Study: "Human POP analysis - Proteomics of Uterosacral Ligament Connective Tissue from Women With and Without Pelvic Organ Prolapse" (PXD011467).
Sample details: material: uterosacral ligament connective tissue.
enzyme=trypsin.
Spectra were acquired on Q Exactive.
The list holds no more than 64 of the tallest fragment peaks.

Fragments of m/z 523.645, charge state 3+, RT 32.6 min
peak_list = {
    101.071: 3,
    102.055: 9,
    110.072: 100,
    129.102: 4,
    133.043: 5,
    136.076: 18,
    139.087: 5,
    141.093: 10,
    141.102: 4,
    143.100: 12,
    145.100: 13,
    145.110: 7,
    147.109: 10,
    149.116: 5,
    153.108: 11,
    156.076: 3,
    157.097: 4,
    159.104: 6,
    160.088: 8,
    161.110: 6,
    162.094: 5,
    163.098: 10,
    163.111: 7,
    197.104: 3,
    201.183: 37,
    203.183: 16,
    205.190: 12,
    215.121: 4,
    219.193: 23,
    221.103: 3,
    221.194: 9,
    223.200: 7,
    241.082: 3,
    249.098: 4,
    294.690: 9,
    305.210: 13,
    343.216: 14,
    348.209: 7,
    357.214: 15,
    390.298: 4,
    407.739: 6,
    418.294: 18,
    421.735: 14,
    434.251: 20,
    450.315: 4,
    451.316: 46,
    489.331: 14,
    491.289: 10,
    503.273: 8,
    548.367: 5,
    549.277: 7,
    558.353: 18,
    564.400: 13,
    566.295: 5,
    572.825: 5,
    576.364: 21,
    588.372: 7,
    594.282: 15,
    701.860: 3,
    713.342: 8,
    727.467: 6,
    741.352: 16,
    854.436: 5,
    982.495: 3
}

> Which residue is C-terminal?
It is lysine (K).

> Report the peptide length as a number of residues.
8 amino acid residues.

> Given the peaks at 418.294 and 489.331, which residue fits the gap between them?
The gap is 71.037, which matches alanine (A), residue mass 71.037.

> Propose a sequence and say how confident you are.
#1 [iTRAQ8plex]-LASHEYLK[iTRAQ8plex]	0.99

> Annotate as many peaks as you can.
451.316: y1, 564.400: y2, 727.467: y3, 418.294: b1, 489.331: b2, 576.364: b3, 357.214: b4 2+, 421.735: b5 2+, 558.353: b3-H2O, 348.209: b4-H2O 2+, 390.298: a1, 548.367: a3, 102.055: immonium E, 110.072: immonium H, 136.076: immonium Y, 305.210: whole tag